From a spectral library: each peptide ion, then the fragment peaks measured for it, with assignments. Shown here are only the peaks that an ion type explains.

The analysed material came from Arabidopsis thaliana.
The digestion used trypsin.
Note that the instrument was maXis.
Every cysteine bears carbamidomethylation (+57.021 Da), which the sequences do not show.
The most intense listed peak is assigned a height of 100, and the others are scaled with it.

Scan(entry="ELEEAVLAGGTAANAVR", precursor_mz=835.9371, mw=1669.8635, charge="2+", ions=[(243.130,7,"b2"),(354.164,6,"b3-H2O"),(372.177,7,"b3"),(413.240,6,"internal-EAVL"),(443.215,5,"internal-LEEA"),(459.271,4,"y4"),(483.216,19,"b4-H2O"),(501.219,8,"b4"),(530.300,8,"y5"),(541.311,4,"y12-H2O++"),(544.264,5,"a5"),(554.243,9,"b5-H2O"),(572.255,23,"b5"),(601.341,12,"y6"),(643.329,9,"a6"),(653.315,11,"b6-H2O"),(671.323,43,"b6"),(685.363,6,"y7-NH3"),(702.399,6,"y7"),(759.415,28,"y8"),(784.411,9,"b7"),(799.392,6,"y9-NH3"),(816.431,100,"y9"),(887.470,50,"y10"),(1000.550,56,"y11"),(1099.626,10,"y12"),(1170.670,13,"y13")])
Posterior probability: 0.99

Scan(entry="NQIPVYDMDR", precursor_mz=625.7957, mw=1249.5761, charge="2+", ions=[(226.082,21,"b2-NH3"),(243.109,25,"b2"),(339.168,7,"b3-NH3"),(356.194,23,"b3"),(360.195,10,"internal-PVY"),(421.188,12,"y3"),(699.274,14,"y5"),(798.348,7,"y6"),(895.394,100,"y7"),(1008.488,7,"y8")])
Posterior probability: 0.99